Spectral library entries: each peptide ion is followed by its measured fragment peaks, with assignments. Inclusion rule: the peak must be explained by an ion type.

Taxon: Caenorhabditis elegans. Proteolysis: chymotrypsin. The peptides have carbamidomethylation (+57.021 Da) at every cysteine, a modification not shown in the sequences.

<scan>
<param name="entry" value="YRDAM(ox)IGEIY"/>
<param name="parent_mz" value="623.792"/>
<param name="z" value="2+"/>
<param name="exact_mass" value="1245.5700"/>
<mz>136.076 171.113 182.081 187.072 295.166 300.156 303.146 320.172 412.193 435.200 506.236 589.275 653.272 702.359 738.361 759.379 766.355 823.377 888.422 924.424 952.420 1001.504 1037.508 1065.502</mz>
<intensity>189 36 293 121 129 76 40 40 34 42 82 64 481 61 285 176 145 219 846 269 1000 51 80 56</intensity>
<assignment>"imm. Y" "int. IG" "y1+" "int. DA" "y2+" "int. IGE" "b2-NH3+" "b2+" "b7++" "b3+" "b4+" "b5-CH4SO+" "b5+" "b6-CH4SO+" "a6+" "b7-CH4SO+" "b6+" "b7+" "b8-CH4SO+" "a8+" "b8+" "b9-CH4SO+" "a9+" "b9+"</assignment>
</scan>
Probability correct: 0.99

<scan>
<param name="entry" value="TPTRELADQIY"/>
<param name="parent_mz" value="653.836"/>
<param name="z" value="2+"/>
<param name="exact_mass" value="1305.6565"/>
<mz>136.076 171.113 182.082 187.072 244.093 295.166 385.214 506.758 585.303 668.377 670.391 698.384 769.421 866.441 884.448 1012.507</mz>
<intensity>113 49 183 47 123 81 62 88 46 42 46 94 210 40 1000 855</intensity>
<assignment>"imm. Y" "a2+" "y1+" "int. AD" "int. DQ" "y2+" "b7++" "b9++" "b5+" "int. PTRELA" "a6+" "b6+" "b7+" "b8-H2O+" "b8+" "b9+"</assignment>
</scan>
Probability correct: 0.99